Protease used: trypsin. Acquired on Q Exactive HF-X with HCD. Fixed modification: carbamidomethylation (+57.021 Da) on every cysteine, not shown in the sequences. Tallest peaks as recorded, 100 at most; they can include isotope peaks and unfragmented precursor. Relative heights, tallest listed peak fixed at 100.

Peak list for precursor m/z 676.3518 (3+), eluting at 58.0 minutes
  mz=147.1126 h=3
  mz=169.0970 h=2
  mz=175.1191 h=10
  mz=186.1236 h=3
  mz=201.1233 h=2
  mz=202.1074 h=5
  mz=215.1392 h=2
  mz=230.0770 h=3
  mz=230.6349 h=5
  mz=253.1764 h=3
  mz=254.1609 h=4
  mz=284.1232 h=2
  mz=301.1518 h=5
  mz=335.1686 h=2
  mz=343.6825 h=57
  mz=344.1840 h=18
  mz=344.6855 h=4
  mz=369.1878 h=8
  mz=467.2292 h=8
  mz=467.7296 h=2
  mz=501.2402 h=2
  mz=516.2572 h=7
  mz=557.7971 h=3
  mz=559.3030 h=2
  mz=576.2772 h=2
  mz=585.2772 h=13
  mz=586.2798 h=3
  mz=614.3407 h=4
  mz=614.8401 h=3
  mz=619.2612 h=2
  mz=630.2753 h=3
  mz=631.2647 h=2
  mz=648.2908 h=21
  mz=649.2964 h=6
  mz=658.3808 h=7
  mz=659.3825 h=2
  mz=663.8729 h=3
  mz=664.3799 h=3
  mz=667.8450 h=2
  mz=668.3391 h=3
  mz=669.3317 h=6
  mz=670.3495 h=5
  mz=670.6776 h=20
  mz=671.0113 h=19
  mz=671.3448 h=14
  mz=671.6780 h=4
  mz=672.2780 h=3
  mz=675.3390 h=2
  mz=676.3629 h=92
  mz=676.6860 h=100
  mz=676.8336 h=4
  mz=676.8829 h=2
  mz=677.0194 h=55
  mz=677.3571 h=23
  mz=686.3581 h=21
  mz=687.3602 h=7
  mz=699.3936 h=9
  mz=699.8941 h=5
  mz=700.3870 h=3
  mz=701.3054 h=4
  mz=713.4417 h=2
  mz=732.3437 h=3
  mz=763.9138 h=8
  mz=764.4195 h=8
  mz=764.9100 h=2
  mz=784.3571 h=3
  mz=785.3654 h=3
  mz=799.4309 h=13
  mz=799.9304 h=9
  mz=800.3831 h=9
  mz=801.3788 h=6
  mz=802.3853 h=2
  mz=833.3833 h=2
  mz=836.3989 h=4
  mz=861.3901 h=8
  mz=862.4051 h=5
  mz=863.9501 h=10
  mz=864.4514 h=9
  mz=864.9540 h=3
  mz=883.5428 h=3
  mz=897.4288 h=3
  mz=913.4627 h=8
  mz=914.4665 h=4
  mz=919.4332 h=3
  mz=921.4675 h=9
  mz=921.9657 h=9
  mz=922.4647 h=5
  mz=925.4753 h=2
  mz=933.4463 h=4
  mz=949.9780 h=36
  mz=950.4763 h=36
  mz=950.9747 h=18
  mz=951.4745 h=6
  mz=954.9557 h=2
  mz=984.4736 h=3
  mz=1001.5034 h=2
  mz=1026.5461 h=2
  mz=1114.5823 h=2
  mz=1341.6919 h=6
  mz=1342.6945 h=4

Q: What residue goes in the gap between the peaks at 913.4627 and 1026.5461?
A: The difference is 113.0834, which corresponds to leucine or isoleucine (L/I), residue mass 113.0841.

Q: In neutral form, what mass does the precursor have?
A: 2026.034 Da, found by subtracting 1.00728 from the m/z and multiplying the difference by 3.

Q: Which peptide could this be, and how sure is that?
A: KGDEAEAVILSIDPERER
Certainty: 99%

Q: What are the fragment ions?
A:
  343.6825 y5++
  949.9780 y17++
  950.4763 y17++ M+1
  686.3581 y5
  670.6776 precursor-NH3+++
  671.0113 precursor-NH3+++ M+1
  344.1840 y5++ M+1
  950.9747 y17++ M+2
  671.3448 precursor-NH3+++ M+2
  799.4309 y14++
  175.1191 y1
  863.9501 y15++
  800.3831 b8
  799.9304 y14++ M+1
  921.9657 y16++ M+1
  864.4514 y15++ M+1
  921.4675 y16++
  699.3936 y12++
  763.9138 y13++
  913.4627 b9
  764.4195 y13++ M+1
  687.3602 y5 M+1
  951.4745 y17++ M+3
  1341.6919 b13
  669.3317 y5-NH3
  699.8941 y12++ M+1
  670.3495 precursor-H2O+++
  230.6349 y3++
  922.4647 y16++ M+2
  301.1518 b3
  701.3054 b7
  344.6855 y5++ M+2
  671.6780 precursor-NH3+++ M+3
  614.3407 y10++
  1342.6945 b13 M+1
  914.4665 b9 M+1
  784.3571 y6-NH3
  663.8729 y11++
  785.3654 y6-NH3 M+1
  557.7971 y9++
  984.4736 y8-NH3
  864.9540 y15++ M+2
  630.2753 b6
  664.3799 y11++ M+1
  186.1236 b2
  614.8401 y10++ M+1
  1001.5034 y8
  335.1686 y5-NH3++
  1114.5823 y9
  201.1233 internal LS
  1026.5461 b10
  169.0970 b2-NH3
  284.1232 b3-NH3

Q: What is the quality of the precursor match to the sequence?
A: The expected m/z is 676.3516, making the error +0.2 ppm.

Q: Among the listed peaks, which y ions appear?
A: y1, y3, y5, y8, y9, y10, y11, y12, y13, y14, y15, y16 and y17.